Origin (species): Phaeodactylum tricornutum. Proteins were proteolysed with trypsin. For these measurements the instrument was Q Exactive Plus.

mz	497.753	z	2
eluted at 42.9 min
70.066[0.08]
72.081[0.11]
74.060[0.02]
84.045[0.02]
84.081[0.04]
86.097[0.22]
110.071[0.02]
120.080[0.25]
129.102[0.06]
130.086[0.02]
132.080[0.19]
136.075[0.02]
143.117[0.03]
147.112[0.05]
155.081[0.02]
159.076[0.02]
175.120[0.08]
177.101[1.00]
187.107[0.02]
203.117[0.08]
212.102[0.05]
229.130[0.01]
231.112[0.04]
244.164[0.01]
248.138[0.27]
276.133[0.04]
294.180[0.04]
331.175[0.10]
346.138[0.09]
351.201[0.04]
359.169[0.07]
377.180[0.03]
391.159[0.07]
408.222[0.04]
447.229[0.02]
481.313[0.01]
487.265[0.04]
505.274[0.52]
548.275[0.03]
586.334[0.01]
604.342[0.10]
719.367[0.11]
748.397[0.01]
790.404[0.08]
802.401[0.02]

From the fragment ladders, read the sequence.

With m/z 497.753 and charge 2+, the precursor has a neutral mass of 993.491 Da.

y series, read from the C-terminus, beginning at water plus a proton (19.018):
y1 147.112: +128.094 = K
y2 294.180: +147.068 = F
y3 351.201: +57.021 = G
y4 408.222: +57.021 = G
y5 505.274: +97.052 = P
y6 604.342: +99.068 = V
y7 719.367: +115.025 = D
y8 790.404: +71.037 = A
From the last y ion up to MH+: 204.09 = F with the terminal +57.02

With a proton (1.007) as the starting point, the b ladder from the N-terminus reads:
b2 276.133: +275.126 = maybe F + Q, or K + M(+15.99); order not shown
b3 391.159: +115.026 = D

Record: peptide (cam)-FADVPGGFK, matched; mass 993.492 Da, calculated.

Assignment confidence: fairly confident, 90%
Ion assignments: {"147.112": "y1", "294.180": "y2", "351.201": "y3", "408.222": "y4", "505.274": "y5", "604.342": "y6", "719.367": "y7", "790.404": "y8", "276.133": "b2", "391.159": "b3", "129.102": "y1-H2O", "130.086": "y1-NH3", "177.101": "a1", "248.138": "a2", "155.081": "int PG", "212.102": "int PGG", "359.169": "int PGGF", "70.066": "Imm-P", "72.081": "Imm-V", "84.081": "Imm-K-NH3", "120.080": "Imm-F"}